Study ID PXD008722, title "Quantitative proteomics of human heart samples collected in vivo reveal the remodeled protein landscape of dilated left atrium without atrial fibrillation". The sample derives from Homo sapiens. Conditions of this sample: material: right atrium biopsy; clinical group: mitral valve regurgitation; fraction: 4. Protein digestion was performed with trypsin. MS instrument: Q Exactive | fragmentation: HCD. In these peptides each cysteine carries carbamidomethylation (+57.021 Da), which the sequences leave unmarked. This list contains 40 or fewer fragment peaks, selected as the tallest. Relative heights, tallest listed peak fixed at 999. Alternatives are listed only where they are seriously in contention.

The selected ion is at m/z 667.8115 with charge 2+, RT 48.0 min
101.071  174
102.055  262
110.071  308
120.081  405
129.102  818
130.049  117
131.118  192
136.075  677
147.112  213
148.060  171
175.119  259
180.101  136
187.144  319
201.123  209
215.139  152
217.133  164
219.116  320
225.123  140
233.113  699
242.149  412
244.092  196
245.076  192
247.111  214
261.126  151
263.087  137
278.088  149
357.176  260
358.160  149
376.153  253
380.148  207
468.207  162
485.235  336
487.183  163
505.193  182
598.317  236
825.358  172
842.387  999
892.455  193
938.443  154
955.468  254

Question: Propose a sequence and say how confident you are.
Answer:
- LQNEIEDLM[Oxidation]VD (0.99)

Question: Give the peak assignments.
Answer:
- Q immonium, 101.071
- E immonium, 102.055
- b_2-17, 225.123
- y_2, 233.113
- b_2, 242.149
- NEI internal, 357.176
- IED internal, 358.160
- DLM[Oxidation] internal, 376.153
- y_3, 380.148
- b_4-17, 468.207
- b_4, 485.235
- EDLM[Oxidation] internal, 505.193
- b_5, 598.317
- b_7-17, 825.358
- b_7, 842.387
- b_8-17, 938.443
- b_8, 955.468

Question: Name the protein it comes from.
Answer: Myosin-6 (MYH6, P13533), residues 1423 to 1433; the same sequence is also encoded elsewhere (other genes: 1).

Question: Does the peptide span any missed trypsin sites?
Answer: No missed sites.

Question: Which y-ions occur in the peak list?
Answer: y2 and y3.

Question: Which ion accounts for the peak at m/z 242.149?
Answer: m/z: 242.149 | Ion: b_2 | Description: the first 2 residues (LQ), charge 1+